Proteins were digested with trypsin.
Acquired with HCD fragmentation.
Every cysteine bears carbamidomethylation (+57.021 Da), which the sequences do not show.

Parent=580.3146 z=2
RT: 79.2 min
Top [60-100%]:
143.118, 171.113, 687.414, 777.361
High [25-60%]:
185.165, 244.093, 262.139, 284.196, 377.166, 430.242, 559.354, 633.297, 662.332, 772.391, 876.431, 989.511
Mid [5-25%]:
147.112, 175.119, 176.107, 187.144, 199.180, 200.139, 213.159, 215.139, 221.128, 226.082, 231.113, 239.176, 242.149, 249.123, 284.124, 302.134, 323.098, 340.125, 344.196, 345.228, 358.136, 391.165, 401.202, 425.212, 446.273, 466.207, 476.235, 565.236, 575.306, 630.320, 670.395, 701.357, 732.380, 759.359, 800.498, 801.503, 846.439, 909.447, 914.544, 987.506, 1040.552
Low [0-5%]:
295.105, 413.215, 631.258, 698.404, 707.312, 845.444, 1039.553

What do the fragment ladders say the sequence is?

Taking the precursor at m/z 580.3146 with its charge of 2+, we get a neutral mass of 1158.615 Da.

y ions read from the C-terminal end; the starting point is water plus a proton (19.018):
y1 147.112: +128.094 = K
y2 262.139: +115.027 = D
y3 377.166: +115.027 = D
y4 476.235: +99.069 = V
y5 575.306: +99.071 = V
y6 662.332: +87.026 = S
y7 777.361: +115.029 = D
y8 876.431: +99.070 = V
y9 989.511: +113.080 = L/I
How far from the last y ion to MH+? 170.11 = tentatively A + V, or G + L/I, order unknown

b series, read from the N-terminus, beginning at a proton (1.007):
b2 171.113: +170.106 = tentatively A + V, or G + L/I, order unknown
b3 284.196: +113.083 = L/I

These steps get as far as <170.106>LVDSVVDDK, leaving the gaps open. Any L could be I.

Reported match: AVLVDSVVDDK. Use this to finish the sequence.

170.106: AV, 170.106 by calculation
The whole peptide comes to 1158.613 Da, against 1158.615 measured.

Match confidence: near certain, 99%
Peak labels: {"143.118": "a2+", "147.112": "y1+", "171.113": "b2+", "262.139": "y2+", "284.124": "internal VDS-H2O", "284.196": "b3+", "302.134": "internal VDS", "377.166": "y3+", "401.202": "internal VDSV", "476.235": "y4+", "575.306": "y5+", "662.332": "y6+", "777.361": "y7+", "876.431": "y8+", "989.511": "y9+"}
Probable co-eluting peptide: FTIIPDSGHAAAEPGTR, 3+, precursor 580.63. Ions: y1+ 175.119, b2+ 249.123, y4+ 430.242, y6+ 630.320, y7+ 701.357, y8+ 772.391, y9+ 909.447